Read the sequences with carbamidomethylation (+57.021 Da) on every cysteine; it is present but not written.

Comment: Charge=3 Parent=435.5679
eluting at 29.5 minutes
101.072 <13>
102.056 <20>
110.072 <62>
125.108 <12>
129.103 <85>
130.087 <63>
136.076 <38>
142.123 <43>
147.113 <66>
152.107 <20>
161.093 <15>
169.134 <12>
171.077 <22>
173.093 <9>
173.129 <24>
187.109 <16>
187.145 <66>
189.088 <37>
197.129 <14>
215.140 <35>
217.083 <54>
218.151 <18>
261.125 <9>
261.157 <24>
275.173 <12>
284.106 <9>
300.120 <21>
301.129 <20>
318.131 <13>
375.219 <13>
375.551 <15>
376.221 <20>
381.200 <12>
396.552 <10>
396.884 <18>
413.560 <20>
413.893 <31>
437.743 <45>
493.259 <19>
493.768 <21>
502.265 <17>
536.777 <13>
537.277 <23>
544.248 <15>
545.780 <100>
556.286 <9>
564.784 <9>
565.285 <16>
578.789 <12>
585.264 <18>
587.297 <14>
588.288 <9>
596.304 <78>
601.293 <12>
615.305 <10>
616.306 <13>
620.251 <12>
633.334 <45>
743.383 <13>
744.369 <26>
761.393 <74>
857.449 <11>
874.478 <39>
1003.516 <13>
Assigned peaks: y1 +K 147.11, y2 +N 261.16, y5 +SRE 633.33, y6 +Q 761.39, y6^2 381.20, y7 +I 874.48, y7^2 437.74, y8 +E 1003.52, y8^2 502.27, y9^2 +S 545.78, y10^2 +T 596.30, b2 +LT 215.14, y1-H2O 129.10, y1-NH3 130.09, y5-NH3 616.31, y6-H2O 743.38, y6-NH3 744.37, y7-NH3 857.45, y8-H2O^2 493.26, y9-H2O^2 536.78, y10-H2O^2 587.30, b2-H2O 197.13, a2 187.15, int(TS-CO) 161.09, int(TS-H2O) 171.08, int(TS) 189.09, int(SE) 217.08, int(TSE-H2O) 300.12, int(TSE) 318.13, immonium Q 101.07, immonium E 102.06
Proposed sequence: LTSEIQSRENK - very strong
Formula: C53H93N17O21; Theoretical neutral mass: 1303.6732 Da; Protein: N-alpha-acetyltransferase 25, NatB auxiliary subunit (NAA25, Q14CX7); Position in protein: 224-234; Measured neutral mass: 1303.682 Da; Residues the ladder does not order: S7-E9

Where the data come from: The sample originates from Homo sapiens. Sample conditions: method: Q Exactive, LC-MS/MS. Digested with trypsin. The data were collected using HCD fragmentation.